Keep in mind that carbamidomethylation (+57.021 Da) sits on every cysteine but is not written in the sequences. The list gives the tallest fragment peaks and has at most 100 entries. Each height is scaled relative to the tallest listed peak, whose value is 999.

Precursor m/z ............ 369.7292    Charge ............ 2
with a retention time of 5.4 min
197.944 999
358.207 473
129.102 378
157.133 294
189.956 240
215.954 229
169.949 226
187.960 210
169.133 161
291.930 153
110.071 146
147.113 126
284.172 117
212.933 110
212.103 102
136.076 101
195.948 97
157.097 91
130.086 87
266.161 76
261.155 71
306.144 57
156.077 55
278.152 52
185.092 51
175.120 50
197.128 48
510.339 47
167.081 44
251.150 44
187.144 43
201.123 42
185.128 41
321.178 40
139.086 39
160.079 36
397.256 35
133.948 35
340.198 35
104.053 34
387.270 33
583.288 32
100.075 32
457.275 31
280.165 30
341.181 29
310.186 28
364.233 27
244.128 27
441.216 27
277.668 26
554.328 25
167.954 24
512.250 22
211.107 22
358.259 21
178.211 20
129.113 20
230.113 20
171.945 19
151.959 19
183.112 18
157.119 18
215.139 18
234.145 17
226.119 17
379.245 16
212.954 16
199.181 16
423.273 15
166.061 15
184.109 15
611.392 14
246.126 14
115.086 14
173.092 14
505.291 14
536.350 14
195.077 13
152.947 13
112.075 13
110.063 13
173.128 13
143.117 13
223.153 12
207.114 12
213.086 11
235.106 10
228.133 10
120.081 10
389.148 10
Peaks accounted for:
147.11 y1 +K
261.16 y2 +N
358.21 y3 +P
457.28 y4 +V
554.33 y5 +P
277.67 y5++
185.13 b2 +AI
129.10 y1-H2O
130.09 y1-NH3
244.13 y2-NH3
340.20 y3-H2O
341.18 y3-NH3
157.13 a2
Interpretation: AIPVPNK (probable, 95%)
Formula: C34H59N9O9; Precursor error: +0.4 ppm; Explained intensity: 26%; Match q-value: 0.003; Residues the ladder does not order: A1-I2

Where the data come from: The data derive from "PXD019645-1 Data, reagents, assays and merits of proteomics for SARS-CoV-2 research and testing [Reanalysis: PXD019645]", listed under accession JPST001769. Proteins were cut into peptides with trypsin. Instrument | Orbitrap Fusion Lumos.